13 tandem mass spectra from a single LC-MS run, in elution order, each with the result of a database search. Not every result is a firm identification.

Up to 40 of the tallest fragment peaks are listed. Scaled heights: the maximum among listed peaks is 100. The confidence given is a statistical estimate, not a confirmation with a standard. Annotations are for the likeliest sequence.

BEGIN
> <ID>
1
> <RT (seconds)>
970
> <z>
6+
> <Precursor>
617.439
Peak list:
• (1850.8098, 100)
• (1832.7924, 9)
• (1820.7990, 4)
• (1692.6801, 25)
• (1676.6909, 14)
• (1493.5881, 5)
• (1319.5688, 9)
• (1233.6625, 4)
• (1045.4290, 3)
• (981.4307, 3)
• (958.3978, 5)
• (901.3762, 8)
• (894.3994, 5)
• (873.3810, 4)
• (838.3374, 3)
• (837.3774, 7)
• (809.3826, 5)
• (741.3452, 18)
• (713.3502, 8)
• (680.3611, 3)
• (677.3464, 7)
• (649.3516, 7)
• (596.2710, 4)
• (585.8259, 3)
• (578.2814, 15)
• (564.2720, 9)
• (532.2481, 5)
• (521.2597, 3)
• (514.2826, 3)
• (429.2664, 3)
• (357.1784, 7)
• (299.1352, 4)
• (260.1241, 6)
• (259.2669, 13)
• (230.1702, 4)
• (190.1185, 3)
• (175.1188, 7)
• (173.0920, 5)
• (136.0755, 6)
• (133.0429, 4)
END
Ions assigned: -
Interpretation: unidentified

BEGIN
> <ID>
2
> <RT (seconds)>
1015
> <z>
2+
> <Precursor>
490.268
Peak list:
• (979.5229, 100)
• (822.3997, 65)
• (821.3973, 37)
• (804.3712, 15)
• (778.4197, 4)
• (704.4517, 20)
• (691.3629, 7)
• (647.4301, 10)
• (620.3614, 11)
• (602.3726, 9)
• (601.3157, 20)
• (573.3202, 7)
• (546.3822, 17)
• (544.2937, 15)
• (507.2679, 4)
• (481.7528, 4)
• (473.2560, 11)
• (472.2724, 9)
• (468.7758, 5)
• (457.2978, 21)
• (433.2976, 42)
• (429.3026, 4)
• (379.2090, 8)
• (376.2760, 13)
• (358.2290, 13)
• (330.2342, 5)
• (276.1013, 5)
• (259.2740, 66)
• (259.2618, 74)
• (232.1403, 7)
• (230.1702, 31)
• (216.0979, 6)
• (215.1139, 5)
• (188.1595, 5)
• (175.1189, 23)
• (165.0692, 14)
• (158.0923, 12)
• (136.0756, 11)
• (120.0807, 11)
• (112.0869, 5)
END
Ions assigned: 175.1189 = y1+ +R | 232.1403 = y2+ +G | 691.3629 = b4+ | 158.0923 = y1-NH3+ | 215.1139 = y2-NH3+ | 481.7528 = precursor-NH3++ | 112.0869 = Imm-R-NH3 | 230.1702 = cleaved tag
Interpretation: [TMT6plex]-SM[Oxidation]ARGGR
Estimated confidence: 60%
Could also be: none

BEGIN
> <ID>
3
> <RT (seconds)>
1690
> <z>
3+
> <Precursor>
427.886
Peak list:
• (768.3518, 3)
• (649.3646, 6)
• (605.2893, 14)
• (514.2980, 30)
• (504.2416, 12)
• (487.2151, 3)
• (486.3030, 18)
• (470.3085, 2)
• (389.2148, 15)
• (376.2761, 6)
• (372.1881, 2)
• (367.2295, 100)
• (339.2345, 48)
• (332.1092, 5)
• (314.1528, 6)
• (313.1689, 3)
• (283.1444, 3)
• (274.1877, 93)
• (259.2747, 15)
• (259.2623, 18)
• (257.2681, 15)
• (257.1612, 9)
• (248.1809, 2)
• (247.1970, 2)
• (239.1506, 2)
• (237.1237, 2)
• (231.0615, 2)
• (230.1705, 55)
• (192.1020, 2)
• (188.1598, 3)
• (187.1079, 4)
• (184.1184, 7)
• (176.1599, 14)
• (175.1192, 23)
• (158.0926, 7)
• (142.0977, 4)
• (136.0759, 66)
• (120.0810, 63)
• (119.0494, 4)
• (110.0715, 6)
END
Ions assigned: -
Interpretation: no reliable match

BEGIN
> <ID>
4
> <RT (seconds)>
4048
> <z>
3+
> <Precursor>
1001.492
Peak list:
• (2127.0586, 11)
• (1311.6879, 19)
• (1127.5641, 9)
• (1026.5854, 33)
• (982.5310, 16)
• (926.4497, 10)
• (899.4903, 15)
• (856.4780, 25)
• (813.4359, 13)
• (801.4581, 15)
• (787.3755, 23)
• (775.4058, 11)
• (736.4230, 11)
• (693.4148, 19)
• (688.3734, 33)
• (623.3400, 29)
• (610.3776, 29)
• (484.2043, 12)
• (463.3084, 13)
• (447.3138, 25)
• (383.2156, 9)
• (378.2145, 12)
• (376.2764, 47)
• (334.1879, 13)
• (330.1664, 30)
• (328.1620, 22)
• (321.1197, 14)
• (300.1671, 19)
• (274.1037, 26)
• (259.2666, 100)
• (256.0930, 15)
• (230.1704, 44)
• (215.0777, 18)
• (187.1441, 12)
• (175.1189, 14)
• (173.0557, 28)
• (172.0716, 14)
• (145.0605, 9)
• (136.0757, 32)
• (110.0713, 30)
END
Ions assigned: -
Interpretation: no peptide assigned

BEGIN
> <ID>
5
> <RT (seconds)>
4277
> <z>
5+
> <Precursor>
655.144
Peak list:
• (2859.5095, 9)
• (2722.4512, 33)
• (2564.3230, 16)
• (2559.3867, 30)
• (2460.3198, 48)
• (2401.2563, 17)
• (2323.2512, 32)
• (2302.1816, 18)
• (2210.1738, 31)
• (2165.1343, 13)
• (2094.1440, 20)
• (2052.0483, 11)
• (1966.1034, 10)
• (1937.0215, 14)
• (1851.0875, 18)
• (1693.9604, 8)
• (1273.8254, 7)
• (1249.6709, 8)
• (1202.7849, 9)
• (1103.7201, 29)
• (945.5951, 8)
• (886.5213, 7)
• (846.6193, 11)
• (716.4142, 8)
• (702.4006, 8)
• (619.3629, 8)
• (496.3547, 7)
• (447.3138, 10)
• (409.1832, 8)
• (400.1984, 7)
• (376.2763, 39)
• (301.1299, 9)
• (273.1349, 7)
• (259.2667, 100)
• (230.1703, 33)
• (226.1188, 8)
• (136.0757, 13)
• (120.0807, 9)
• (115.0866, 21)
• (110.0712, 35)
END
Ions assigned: -
Interpretation: unidentified

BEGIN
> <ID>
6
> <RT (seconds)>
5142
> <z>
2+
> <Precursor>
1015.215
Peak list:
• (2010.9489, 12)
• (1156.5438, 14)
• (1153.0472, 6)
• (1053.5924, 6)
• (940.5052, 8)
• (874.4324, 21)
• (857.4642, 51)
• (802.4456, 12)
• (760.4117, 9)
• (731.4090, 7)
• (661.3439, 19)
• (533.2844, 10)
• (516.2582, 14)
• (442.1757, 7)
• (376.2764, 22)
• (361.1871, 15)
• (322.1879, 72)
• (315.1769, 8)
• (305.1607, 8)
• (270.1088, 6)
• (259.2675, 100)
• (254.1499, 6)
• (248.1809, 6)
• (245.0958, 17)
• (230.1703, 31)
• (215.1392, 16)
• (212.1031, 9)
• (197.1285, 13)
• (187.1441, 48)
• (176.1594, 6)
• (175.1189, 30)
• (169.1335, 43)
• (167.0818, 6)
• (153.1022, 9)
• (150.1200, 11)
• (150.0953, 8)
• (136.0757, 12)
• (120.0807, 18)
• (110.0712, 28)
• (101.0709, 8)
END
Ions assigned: -
Interpretation: unidentified

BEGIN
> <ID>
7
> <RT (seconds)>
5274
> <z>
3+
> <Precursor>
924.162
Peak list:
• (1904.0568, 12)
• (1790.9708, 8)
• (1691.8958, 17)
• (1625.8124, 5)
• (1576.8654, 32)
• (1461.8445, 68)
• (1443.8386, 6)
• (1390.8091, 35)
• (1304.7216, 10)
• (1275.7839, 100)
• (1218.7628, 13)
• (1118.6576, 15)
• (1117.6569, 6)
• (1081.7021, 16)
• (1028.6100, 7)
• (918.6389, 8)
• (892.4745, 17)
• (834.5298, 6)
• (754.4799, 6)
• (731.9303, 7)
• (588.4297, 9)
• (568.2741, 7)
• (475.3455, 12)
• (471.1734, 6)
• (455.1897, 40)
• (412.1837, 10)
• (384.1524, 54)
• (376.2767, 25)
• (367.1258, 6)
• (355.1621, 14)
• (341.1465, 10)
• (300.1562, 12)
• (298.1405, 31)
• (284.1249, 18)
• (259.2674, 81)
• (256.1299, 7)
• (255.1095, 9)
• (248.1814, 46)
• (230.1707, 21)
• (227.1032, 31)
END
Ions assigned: -
Interpretation: none found

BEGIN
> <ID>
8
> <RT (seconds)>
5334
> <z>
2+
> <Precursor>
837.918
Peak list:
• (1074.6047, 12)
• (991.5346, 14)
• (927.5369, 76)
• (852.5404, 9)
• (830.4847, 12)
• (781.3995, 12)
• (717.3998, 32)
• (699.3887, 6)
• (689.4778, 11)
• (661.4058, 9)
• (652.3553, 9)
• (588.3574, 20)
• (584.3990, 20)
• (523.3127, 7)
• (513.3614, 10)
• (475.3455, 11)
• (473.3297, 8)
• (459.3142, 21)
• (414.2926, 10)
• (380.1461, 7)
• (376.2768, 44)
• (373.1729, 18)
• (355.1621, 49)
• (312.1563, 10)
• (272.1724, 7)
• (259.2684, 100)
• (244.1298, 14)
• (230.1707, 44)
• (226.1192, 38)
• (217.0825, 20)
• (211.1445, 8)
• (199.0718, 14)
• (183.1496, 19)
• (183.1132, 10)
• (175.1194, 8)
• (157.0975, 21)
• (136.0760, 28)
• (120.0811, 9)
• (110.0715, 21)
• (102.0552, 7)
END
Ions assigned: -
Interpretation: no peptide assigned

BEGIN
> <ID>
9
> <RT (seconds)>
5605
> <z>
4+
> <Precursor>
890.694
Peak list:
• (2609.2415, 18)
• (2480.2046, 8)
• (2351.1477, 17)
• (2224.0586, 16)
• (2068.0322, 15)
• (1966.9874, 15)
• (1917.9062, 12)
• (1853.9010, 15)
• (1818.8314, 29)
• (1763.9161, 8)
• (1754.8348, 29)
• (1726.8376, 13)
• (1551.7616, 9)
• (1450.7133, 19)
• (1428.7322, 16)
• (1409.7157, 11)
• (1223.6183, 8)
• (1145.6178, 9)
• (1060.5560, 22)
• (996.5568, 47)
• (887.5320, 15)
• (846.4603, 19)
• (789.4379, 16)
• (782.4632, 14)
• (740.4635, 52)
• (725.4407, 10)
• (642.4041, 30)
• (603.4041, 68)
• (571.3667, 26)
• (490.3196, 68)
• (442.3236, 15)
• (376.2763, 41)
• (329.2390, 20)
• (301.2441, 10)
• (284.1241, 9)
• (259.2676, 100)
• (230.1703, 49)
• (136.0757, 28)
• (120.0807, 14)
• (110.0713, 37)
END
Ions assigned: -
Interpretation: not identified

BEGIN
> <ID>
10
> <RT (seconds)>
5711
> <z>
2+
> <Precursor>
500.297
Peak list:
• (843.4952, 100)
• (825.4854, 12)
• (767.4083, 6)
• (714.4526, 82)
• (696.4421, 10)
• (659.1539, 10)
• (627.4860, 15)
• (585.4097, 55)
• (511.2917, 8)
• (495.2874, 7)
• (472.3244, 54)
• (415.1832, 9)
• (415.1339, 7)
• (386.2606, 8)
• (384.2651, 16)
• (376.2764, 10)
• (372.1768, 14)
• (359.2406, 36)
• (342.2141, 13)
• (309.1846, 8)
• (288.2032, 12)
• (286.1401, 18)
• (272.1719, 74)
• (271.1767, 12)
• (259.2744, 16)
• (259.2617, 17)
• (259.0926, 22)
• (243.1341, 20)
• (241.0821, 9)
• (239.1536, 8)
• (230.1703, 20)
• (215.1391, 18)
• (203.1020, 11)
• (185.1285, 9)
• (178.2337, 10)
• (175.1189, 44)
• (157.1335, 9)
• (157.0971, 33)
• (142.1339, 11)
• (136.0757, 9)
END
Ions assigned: -
Interpretation: not identified

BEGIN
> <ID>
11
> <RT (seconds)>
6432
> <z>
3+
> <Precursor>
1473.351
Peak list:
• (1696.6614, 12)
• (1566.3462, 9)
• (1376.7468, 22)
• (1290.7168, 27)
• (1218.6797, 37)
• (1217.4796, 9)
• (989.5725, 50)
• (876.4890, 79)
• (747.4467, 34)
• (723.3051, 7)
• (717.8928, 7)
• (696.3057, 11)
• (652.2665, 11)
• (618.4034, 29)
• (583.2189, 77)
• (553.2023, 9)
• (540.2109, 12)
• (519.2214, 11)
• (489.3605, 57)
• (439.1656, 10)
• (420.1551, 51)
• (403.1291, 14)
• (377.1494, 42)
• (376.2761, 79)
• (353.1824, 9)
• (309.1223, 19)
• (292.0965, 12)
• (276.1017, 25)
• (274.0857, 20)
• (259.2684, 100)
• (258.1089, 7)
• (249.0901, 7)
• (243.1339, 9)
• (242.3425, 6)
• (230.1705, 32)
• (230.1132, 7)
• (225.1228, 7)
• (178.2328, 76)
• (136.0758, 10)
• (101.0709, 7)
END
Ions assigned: -
Interpretation: unidentified

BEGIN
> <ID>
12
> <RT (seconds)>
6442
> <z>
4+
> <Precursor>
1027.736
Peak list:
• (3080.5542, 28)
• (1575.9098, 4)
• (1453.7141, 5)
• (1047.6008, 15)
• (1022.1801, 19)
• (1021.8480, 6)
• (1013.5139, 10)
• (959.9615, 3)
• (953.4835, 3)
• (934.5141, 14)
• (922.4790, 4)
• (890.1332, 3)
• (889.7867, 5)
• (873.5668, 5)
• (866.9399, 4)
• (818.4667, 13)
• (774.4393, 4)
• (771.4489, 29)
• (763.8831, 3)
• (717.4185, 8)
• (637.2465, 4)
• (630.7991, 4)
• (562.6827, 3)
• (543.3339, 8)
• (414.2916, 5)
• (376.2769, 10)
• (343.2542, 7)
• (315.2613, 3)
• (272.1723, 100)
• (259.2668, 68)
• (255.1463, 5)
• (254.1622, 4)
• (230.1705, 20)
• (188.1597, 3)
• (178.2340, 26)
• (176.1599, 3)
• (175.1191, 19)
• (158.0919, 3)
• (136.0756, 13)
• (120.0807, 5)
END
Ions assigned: -
Interpretation: none found

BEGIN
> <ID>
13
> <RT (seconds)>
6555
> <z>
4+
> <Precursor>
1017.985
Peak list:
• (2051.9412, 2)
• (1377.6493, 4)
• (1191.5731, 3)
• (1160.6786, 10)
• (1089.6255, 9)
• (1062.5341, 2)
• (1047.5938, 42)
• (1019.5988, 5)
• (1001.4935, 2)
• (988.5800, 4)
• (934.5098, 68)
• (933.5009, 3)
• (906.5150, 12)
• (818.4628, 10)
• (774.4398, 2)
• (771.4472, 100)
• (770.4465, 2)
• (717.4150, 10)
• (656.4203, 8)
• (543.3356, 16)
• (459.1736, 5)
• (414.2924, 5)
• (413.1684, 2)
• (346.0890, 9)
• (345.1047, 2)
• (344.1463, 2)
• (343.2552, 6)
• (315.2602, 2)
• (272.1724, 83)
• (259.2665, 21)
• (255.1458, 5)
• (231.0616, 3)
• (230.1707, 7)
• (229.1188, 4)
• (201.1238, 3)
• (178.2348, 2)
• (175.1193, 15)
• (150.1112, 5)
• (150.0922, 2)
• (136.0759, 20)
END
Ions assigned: -
Interpretation: no peptide assigned

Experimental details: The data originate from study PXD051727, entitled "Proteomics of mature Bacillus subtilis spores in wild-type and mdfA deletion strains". Organism: Bacillus subtilis PY79. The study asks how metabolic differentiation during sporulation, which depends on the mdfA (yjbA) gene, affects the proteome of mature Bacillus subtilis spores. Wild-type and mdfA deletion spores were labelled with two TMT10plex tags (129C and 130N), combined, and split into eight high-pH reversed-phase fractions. Recorded for this sample: strain: PY79; material: mature spores; extract: high pH reversed-phase peptide fraction; fraction: 2. Proteins were proteolysed with trypsin. The spectra were recorded on Orbitrap Fusion.